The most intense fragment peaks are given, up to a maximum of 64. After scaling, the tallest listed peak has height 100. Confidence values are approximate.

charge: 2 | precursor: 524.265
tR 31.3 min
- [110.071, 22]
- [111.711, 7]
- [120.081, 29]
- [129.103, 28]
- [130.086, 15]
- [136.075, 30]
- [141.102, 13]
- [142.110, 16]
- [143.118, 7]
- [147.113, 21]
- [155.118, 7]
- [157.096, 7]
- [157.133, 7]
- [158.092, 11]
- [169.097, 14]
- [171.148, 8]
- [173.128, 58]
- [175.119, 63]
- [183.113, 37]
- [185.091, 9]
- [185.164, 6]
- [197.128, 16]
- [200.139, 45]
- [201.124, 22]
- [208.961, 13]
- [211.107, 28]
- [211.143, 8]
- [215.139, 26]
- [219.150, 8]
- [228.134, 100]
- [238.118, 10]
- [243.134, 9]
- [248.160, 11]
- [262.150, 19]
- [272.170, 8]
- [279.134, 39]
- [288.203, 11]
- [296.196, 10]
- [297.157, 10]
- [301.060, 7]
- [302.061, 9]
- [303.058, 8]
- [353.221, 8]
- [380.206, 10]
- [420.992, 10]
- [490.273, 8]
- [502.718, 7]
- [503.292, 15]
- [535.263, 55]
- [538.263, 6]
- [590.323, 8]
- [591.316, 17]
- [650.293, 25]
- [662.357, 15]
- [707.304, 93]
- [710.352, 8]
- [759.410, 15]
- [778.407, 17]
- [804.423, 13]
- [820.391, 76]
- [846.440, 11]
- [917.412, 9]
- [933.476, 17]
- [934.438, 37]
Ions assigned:
m/z 158.092: y1-17
m/z 175.119: y1
m/z 200.139: a2
m/z 211.107: b2-17
m/z 228.134: b2
m/z 535.263: y4
m/z 650.293: y5
m/z 707.304: y6
m/z 820.391: y7
m/z 917.412: y8-17
m/z 934.438: y8
Candidate peptides:
  INIGDSSWR [0.99]
Modifications: none; Elemental formula: C45H70N14O15; Share of listed intensity explained: 41%; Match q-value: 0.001; Residues the ladder does not order: S6-W8

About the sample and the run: enzyme=trypsin. The fragmentation method was HCD, and the measurements were made on Q Exactive.